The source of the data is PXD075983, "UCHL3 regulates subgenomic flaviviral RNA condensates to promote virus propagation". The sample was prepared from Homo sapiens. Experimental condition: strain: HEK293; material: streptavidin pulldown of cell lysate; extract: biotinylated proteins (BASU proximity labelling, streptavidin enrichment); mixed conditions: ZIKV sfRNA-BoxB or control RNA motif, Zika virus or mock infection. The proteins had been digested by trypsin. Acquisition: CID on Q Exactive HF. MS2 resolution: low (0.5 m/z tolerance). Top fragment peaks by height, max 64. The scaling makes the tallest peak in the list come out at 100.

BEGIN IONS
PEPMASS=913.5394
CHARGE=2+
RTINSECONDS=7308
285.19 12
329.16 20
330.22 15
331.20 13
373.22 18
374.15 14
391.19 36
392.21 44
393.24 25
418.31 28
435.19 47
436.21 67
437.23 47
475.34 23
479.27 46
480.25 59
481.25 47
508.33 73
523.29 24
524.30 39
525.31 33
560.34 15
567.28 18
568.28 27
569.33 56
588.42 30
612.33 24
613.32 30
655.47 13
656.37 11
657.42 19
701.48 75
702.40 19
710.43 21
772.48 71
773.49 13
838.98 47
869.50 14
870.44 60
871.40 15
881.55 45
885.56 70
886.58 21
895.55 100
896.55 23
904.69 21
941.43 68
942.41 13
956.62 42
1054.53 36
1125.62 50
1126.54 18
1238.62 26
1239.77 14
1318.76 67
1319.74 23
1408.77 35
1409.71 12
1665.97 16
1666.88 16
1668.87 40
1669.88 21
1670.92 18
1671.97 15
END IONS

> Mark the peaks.
y2 (508.33) | y4 (710.43) | y5 (870.44) | y6 (941.43) | y7 (1054.53) | y8 (1125.62) | y9 (1238.62) | y11 (1408.77) | b1 (418.31) | b2 (475.34) | b3 (588.42) | b4 (701.48) | b5 (772.48) | b6 (885.56) | b7 (956.62) | b10 (1318.76) | a3 (560.34) | parent-H2O^2 (904.69) | b4+i (702.40) | b5+i (773.49) | y5+i (871.40) | b6+i (886.58) | y6+i (942.41) | y8+i (1126.54) | y9+i (1239.77) | b10+i (1319.74) | y11+i (1409.71)

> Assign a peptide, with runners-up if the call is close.
  [TMTpro]-LGLLALAC[Carbamidomethyl]SDGK[TMTpro] [0.99]

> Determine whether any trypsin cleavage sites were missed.
None present.

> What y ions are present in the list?
y2, y4, y5, y6, y7, y8, y9 and y11.

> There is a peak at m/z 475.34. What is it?
m/z 475.34 is identified as b2, representing the first 2 residues (LG), charge 1+.

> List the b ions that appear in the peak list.
b1, b2, b3, b4, b5, b6, b7 and b10.